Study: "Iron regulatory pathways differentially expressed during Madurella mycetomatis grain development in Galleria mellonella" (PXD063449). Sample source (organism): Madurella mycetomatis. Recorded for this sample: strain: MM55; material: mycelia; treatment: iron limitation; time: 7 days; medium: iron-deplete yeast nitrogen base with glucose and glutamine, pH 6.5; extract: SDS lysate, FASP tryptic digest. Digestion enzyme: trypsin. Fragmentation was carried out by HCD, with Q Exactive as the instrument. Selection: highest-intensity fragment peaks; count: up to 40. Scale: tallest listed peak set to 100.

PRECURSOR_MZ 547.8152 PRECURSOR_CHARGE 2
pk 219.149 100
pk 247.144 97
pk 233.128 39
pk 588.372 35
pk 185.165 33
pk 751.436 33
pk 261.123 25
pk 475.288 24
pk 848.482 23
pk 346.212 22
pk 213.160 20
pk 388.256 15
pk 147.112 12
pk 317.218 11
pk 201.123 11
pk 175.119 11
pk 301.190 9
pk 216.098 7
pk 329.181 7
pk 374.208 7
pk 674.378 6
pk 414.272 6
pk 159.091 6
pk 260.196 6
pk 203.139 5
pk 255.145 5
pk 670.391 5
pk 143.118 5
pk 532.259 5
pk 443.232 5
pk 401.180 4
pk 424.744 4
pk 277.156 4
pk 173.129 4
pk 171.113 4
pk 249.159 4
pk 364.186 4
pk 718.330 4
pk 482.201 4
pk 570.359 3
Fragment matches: 143.118: GL-CO internal; 147.112: y1; 171.113: GL internal; 173.129: LS-CO internal; 201.123: LS internal; 216.098: SAG internal; 219.149: a2; 233.128: PY-CO internal; 247.144: b2; 249.159: YL-CO internal; 260.196: y2; 261.123: PY internal; 277.156: YL internal; 317.218: y3; 329.181: LSAG internal; 364.186: YLS internal; 374.208: PYL internal; 388.256: y4; 424.744: y8(2+); 475.288: y5; 570.359: y6-H2O; 588.372: y6; 751.436: y7; 848.482: y8
Ranking:
1. FVPYLSAGLK | 99%
PTMs: none
Formula: C54H83N11O13
Calculated mass: 1093.6172 Da
Error: -1.2 ppm
Protein: Inosine-5'-monophosphate dehydrogenase (MMYC01_209257, A0A175VTH6)
Residues: 482-491
Precursor neutral mass: 1093.616 Da
Order not fixed by the main ion series: F1-V2